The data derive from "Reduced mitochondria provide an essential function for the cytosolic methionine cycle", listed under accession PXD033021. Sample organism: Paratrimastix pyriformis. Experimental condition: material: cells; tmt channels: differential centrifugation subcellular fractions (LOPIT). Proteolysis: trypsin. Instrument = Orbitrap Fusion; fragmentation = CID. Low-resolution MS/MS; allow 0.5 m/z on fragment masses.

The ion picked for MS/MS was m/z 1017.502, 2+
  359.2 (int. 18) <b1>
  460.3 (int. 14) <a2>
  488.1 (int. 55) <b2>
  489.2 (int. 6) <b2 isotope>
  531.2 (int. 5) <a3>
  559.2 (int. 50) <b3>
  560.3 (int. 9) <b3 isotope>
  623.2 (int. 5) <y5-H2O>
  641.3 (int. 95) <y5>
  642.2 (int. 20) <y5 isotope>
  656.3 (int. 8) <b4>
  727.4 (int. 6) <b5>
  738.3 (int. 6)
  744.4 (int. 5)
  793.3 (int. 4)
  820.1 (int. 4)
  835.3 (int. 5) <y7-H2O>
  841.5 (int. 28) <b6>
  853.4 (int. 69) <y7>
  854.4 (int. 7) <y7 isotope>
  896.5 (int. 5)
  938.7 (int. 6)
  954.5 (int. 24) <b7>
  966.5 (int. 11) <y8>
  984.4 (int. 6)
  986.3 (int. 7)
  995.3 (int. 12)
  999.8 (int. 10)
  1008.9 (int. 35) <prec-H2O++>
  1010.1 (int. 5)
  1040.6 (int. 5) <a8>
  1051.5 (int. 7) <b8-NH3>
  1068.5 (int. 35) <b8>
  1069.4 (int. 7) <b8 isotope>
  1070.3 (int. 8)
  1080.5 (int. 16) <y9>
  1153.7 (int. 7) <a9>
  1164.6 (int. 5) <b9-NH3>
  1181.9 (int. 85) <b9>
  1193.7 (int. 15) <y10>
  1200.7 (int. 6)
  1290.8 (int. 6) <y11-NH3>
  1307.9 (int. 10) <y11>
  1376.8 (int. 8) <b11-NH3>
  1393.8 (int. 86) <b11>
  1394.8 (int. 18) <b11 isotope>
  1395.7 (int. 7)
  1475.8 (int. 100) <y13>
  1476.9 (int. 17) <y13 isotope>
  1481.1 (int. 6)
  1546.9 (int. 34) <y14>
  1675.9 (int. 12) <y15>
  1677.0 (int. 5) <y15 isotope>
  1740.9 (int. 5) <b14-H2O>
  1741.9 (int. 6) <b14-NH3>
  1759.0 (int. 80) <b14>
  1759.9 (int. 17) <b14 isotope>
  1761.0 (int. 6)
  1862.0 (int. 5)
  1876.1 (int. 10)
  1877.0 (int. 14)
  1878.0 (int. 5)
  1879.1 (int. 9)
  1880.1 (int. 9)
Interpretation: [TMT6plex]-EEAPANLNLPDSYDTR
Confidence: very high
Modifications: a TMT 6/10/11-plex tag on the N-terminus
Matched intensity: 87%
Protein's organism: Paratrimastix pyriformis
Observed mass: 2032.989 Da
Residues the ladder does not order: P10-D11, S12-D14, T15-R16